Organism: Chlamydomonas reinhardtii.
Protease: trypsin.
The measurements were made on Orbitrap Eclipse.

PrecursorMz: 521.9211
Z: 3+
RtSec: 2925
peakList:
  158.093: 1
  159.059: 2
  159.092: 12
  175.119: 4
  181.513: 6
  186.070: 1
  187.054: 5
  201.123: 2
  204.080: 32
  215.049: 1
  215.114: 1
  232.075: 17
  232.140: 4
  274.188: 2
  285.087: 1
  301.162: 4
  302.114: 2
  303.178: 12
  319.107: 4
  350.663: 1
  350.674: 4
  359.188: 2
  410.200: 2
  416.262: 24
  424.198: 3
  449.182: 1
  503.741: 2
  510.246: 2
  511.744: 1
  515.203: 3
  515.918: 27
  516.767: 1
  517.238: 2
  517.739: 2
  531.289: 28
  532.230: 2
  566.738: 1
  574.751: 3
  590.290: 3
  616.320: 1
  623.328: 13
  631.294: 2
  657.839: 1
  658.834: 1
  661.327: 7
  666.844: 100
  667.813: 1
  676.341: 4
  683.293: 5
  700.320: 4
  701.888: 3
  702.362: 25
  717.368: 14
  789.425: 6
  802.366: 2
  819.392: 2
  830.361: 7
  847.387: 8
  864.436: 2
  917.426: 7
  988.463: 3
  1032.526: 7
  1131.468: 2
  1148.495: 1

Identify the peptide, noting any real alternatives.
C[Carbamidomethyl]ASGRPAFWDLAGR
Match probability: 99%

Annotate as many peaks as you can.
{"y1-NH3": 158.093, "Imm-W": 159.092, "y1": 175.119, "a2": 204.080, "y2-NH3": 215.114, "b2": 232.075, "y2": 232.140, "SGR internal": 301.162, "WD internal": 302.114, "y3": 303.178, "b3": 319.107, "b7++": 350.663, "y6-NH3++": 350.674, "y6++": 359.188, "y4": 416.262, "b8++": 424.198, "FWD internal": 449.182, "b5-NH3": 515.203, "prec-H2O+++": 515.918, "y9++": 516.767, "b9++": 517.238, "b9++ 13C": 517.739, "y5": 531.289, "b5": 532.230, "b10++": 574.751, "y11++": 623.328, "b11++": 631.294, "y12-H2O++": 657.839, "y12++": 666.844, "b7-NH3": 683.293, "b7": 700.320, "y13++": 702.362, "y6": 717.368, "a8": 819.392, "b8-NH3": 830.361, "b8": 847.387, "y7": 864.436, "y9": 1032.526, "b10-NH3": 1131.468, "b10": 1148.495}

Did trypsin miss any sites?
Zero missed sites.

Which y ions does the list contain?
y1, y2, y3, y4, y5, y6, y7, y9, y11, y12 and y13.